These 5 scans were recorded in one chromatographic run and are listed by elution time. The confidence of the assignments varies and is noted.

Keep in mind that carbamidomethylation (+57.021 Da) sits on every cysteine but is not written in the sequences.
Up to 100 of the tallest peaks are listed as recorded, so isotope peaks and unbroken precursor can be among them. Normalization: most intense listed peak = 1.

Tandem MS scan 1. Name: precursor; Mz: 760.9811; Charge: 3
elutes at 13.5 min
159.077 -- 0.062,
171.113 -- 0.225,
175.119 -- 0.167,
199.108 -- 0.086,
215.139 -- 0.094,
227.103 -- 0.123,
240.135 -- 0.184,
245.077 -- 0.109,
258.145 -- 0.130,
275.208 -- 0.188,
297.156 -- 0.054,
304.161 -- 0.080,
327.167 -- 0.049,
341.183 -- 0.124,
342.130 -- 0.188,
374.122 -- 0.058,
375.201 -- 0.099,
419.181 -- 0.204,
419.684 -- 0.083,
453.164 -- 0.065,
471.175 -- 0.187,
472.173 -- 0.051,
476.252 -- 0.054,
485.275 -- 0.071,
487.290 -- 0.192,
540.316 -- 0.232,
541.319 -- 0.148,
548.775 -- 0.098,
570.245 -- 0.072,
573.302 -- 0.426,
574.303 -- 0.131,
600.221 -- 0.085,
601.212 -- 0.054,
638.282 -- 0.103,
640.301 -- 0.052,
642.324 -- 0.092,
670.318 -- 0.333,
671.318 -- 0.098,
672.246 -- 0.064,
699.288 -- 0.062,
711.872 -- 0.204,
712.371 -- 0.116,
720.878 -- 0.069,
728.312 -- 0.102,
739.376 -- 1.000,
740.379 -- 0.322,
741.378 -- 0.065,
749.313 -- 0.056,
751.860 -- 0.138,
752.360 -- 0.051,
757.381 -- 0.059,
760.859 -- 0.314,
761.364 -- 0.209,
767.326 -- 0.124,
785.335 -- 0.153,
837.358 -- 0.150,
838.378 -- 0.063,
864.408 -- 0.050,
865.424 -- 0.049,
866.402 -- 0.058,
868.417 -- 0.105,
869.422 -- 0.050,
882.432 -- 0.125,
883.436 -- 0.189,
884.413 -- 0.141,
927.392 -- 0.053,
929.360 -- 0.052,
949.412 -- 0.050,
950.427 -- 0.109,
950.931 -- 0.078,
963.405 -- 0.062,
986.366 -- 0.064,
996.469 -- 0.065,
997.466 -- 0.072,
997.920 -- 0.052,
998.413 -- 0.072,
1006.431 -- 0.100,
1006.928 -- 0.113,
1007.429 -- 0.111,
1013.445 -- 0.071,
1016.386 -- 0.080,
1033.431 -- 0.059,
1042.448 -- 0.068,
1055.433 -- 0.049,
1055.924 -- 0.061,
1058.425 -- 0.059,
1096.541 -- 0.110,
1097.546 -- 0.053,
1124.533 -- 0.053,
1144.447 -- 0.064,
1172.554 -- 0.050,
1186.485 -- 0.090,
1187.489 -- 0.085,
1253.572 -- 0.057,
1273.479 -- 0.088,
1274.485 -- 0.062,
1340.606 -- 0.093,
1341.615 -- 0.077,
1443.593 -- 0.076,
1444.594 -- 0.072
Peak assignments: {"175.12": "y1 +R", "304.16": "y2 +E", "375.20": "y3 +A", "476.25": "y4 +T", "573.30": "y5 +P", "837.36": "y7 +PS[Phospho]", "419.18": "y7^2+", "1055.43": "y18^2+", "171.11": "b2 +VA", "258.15": "b3 +S", "929.36": "b9", "1058.43": "b10 +E", "1186.49": "b11 +Q", "1443.59": "b13 +QE", "642.32": "y6-H3PO4", "739.38": "y7-H3PO4", "868.42": "y8-H3PO4", "996.47": "y9-H3PO4", "1124.53": "y10-H3PO4", "1253.57": "y11-H3PO4", "1340.61": "y12-H3PO4", "927.39": "y16-H3PO4^2+", "1006.43": "y18-H3PO4^2+", "240.14": "b3-H2O", "419.68": "y7^2+ M+1", "574.30": "y5 M+1", "740.38": "y7-H3PO4 M+1", "741.38": "y7-H3PO4 M+2", "869.42": "y8-H3PO4 M+1", "997.47": "y9-H3PO4 M+1", "1006.93": "y18-H3PO4^2+ M+1", "1007.43": "y18-H3PO4^2+ M+2", "1187.49": "b11 M+1", "1341.62": "y12-H3PO4 M+1", "1444.59": "b13 M+1"}
Peptide: VASAESCHSEQQEPS[Phospho]PTAER at M+1, firm
Molecular formula: C87H139N28O40PS; Calculated mass: 2278.9162 Da; Backbone bonds with an ion: 11 of 19; Protein match: Alpha- and gamma-adaptin-binding protein p34 (Aagab, Q8R2R3); Location: 197-216

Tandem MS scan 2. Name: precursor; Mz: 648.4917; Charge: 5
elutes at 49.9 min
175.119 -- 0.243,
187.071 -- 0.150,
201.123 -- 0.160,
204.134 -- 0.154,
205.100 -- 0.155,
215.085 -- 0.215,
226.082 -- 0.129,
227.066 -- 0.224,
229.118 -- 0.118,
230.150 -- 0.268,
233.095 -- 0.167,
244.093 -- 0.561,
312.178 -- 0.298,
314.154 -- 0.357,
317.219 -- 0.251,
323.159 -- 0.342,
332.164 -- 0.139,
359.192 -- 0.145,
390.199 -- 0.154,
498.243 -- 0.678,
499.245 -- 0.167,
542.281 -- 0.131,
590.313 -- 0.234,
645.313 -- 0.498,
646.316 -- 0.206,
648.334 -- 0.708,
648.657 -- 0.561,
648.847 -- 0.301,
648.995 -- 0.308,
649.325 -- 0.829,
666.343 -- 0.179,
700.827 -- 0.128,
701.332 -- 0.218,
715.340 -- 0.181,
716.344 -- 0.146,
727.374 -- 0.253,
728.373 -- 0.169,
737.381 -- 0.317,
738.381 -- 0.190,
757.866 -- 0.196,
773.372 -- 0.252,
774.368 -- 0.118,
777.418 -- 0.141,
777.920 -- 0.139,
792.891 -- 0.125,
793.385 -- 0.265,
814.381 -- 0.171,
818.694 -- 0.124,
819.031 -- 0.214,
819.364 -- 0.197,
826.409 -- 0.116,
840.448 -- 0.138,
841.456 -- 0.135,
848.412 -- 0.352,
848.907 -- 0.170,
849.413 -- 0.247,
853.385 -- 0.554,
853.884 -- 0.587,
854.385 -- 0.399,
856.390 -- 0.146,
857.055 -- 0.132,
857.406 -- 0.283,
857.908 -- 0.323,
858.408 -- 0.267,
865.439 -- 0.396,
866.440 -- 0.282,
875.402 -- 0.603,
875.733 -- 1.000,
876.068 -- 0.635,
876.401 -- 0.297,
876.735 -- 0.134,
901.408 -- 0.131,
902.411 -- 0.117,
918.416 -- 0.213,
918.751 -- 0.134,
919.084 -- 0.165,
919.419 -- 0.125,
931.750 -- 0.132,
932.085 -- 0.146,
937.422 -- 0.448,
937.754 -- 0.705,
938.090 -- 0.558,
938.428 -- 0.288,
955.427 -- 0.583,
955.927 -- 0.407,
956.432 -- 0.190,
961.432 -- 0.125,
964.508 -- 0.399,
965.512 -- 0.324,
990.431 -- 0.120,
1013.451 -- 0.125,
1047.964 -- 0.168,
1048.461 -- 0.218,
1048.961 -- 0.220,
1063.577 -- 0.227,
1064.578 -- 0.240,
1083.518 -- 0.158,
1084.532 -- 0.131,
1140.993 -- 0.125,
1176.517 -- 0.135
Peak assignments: {"175.12": "y1 +R", "312.18": "y2 +H", "498.24": "y4 +GE", "645.31": "y5 +F", "323.16": "y5^2+", "773.37": "y7 +GA", "853.39": "y14^2+", "955.43": "y16^2+ +GF", "244.09": "b2 +DQ", "314.15": "y5-H2O^2+", "226.08": "b2-H2O", "227.07": "b2-NH3", "499.25": "y4 M+1", "646.32": "y5 M+1", "774.37": "y7 M+1", "853.88": "y14^2+ M+1", "854.39": "y14^2+ M+2", "955.93": "y16^2+ M+1", "956.43": "y16^2+ M+2"}
Peptide: DQGGAGEGLSRNAN[Deamidated]GFPYREEEEGAFGEHR at M+1, fair; DQGGAGEGLSRNANGFPYREEEEGAFGEHR at M+2, speculative
Protein match: Microtubule-associated protein 2 (Map2, P20357); Location: 33-62

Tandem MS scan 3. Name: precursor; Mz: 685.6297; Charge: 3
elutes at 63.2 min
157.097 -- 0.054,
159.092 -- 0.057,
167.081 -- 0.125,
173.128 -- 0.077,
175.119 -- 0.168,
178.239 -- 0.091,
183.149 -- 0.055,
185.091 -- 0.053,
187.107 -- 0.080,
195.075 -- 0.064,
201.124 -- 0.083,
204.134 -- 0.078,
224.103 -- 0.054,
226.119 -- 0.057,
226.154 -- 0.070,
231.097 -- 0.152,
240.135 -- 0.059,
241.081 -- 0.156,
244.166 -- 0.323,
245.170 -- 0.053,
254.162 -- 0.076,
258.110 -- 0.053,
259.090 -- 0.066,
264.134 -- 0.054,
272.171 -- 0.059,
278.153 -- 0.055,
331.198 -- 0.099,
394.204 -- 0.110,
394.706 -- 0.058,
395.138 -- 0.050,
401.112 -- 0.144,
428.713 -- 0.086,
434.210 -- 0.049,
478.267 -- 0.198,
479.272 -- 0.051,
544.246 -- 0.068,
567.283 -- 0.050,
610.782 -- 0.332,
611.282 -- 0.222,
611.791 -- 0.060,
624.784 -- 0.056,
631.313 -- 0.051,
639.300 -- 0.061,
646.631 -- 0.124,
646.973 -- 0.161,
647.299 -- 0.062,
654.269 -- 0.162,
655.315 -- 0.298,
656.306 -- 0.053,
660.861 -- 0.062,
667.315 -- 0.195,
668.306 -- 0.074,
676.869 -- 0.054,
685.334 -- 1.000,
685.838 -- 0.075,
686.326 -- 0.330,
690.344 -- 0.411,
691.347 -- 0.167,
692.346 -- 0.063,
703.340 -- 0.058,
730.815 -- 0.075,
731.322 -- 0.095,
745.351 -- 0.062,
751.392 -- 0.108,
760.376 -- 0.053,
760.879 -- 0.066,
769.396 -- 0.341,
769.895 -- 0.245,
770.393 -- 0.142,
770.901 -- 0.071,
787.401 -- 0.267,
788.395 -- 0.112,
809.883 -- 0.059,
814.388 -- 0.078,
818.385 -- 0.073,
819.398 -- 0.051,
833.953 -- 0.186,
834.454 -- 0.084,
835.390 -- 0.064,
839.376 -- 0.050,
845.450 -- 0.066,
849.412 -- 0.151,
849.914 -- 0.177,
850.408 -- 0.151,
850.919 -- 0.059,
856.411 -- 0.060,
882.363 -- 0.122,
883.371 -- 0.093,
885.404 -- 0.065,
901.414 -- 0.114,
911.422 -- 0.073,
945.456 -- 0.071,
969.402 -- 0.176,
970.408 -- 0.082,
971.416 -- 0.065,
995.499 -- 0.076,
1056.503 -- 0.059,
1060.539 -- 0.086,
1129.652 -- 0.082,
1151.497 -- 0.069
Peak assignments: {"244.17": "y2 +PK", "331.20": "y3 +S", "478.27": "y4 +F", "690.34": "y6 +PD", "787.40": "y7 +P", "394.20": "y7^2+", "818.39": "y14^2+", "259.09": "b2 +EE", "226.15": "y2-H2O", "157.10": "y3-H2O^2+", "769.40": "y7-H2O", "856.41": "y8-H3PO4", "428.71": "y8-H3PO4^2+", "849.41": "y15-H3PO4^2+", "241.08": "b2-H2O", "401.11": "b3-H2O", "654.27": "b5-H2O", "882.36": "b7-H2O", "969.40": "b8-H2O", "231.10": "a2", "245.17": "y2 M+1", "394.71": "y7^2+ M+1", "479.27": "y4 M+1", "691.35": "y6 M+1", "692.35": "y6 M+2", "770.39": "y7-H2O M+1", "849.91": "y15-H3PO4^2+ M+1", "883.37": "b7-H2O M+1", "970.41": "b8-H2O M+1", "971.42": "b8-H2O M+2"}
Peptide: EECPRPMSIS[Phospho]PPDFSPK at M+1, good; EECPRPMS[Phospho]ISPPDFSPK at M+1, speculative
Molecular formula: C85H133N22O31PS2; Calculated mass: 2052.8686 Da; Backbone bonds with an ion: 7 of 16; Protein match: Microtubule-associated protein 1B (Map1b, P14873); Location: 1607-1623

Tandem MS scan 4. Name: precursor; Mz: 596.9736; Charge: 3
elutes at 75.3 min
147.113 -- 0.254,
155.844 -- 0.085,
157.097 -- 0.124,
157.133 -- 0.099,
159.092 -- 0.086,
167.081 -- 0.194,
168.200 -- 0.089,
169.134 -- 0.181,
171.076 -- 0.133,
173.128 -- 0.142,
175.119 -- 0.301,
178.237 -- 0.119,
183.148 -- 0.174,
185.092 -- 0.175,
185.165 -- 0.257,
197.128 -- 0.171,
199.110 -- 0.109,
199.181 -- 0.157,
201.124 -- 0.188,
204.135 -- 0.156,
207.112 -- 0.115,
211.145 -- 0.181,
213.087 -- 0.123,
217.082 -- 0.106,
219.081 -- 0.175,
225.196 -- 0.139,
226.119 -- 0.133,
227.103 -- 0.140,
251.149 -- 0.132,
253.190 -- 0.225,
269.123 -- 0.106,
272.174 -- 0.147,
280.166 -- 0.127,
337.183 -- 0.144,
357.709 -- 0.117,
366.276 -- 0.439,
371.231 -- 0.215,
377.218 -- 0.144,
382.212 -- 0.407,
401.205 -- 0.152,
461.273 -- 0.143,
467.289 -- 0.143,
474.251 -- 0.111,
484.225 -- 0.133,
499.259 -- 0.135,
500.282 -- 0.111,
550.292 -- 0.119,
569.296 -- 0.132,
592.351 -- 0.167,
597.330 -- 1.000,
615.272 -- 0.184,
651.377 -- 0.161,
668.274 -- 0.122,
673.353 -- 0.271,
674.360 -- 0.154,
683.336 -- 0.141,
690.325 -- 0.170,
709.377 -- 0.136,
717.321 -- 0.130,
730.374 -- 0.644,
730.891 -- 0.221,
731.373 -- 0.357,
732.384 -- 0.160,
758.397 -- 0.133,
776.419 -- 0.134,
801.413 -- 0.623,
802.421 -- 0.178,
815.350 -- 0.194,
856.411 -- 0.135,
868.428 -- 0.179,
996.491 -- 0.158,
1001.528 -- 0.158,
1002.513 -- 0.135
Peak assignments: {"147.11": "y1 +K", "204.14": "y2 +G", "461.27": "y5 +ASV", "673.35": "y7 +PD", "337.18": "y7^2+", "730.37": "y8 +G", "801.41": "y9 +A", "401.21": "y9^2+", "1001.53": "y11 +SL", "690.33": "b6", "269.12": "b3-H3PO4", "382.21": "b4-H3PO4", "592.35": "b6-H3PO4", "226.12": "int AGP", "674.36": "y7 M+1", "731.37": "y8 M+1", "802.42": "y9 M+1"}
Peptide: AQS[Phospho]LPLPSLAGPDASVGK at M+1, firm
Molecular formula: C75H127N20O28P; Calculated mass: 1786.8866 Da; Backbone bonds with an ion: 8 of 17; Protein match: Spectrin beta chain (Sptb, Q3UGX2); Location: 2298-2315

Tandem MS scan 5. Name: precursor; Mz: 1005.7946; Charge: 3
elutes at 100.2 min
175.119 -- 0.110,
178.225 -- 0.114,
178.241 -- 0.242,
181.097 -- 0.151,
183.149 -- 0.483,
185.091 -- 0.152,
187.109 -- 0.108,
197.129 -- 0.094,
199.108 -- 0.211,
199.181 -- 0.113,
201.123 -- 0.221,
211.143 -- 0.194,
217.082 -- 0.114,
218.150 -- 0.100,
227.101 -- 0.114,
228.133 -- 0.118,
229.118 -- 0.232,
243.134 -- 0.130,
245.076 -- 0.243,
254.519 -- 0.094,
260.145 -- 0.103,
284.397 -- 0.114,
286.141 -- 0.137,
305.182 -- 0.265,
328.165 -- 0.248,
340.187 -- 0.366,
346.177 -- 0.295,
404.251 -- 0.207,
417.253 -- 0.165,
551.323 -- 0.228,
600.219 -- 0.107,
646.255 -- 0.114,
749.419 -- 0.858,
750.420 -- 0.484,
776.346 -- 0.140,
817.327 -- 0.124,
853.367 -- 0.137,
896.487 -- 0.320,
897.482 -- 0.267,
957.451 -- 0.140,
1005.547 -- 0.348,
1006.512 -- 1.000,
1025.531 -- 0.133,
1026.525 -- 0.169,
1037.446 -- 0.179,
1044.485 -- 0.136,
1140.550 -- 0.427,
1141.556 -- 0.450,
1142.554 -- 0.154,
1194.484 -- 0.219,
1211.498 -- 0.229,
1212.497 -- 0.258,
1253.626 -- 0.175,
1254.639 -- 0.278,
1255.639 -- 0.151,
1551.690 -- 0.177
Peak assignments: {"218.15": "y2 +AK", "305.18": "y3 +S", "404.25": "y4 +V", "551.32": "y5 +F", "749.42": "y7 +PT", "896.49": "y8 +F", "1025.53": "y9 +E", "1140.55": "y10 +D", "260.15": "b2 +MK", "201.12": "y2-NH3", "1211.50": "b11-H3PO4", "328.17": "int FPT-H2O", "340.19": "int PIE", "346.18": "int FPT", "750.42": "y7 M+1", "1141.56": "y10 M+1", "1142.55": "y10 M+2", "1212.50": "b11-H3PO4 M+1"}
Peptide: MKESETFSDSS[Phospho]PIEIIDEFPTFVSAK at M+1, tentative; MKESETFSDS[Phospho]SPIEIIDEFPTFVSAK at M+1, speculative; MKESETFS[Phospho]DSSPIEIIDEFPTFVSAK at M+1, speculative; MKES[Phospho]ETFSDSSPIEIIDEFPTFVSAK at M+1, speculative
Protein match: Reticulon-4 (Rtn4, Q99P72); Location: 829-854

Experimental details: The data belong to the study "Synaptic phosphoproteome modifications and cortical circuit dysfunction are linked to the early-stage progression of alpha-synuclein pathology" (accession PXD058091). The sample was sourced from Mus musculus. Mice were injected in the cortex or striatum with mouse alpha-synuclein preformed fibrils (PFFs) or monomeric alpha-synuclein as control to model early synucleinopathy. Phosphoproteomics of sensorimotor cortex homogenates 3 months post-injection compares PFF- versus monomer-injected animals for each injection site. Experimental condition: strain: C57; material: sensorimotor cortex homogenate; treatment: alpha-synuclein preformed fibrils; time: 3 months post-injection; extract: phosphopeptide enrichment (PolyMAC). The peptides result from digestion with trypsin. MS/MS on Orbitrap Fusion Lumos, fragmentation by HCD.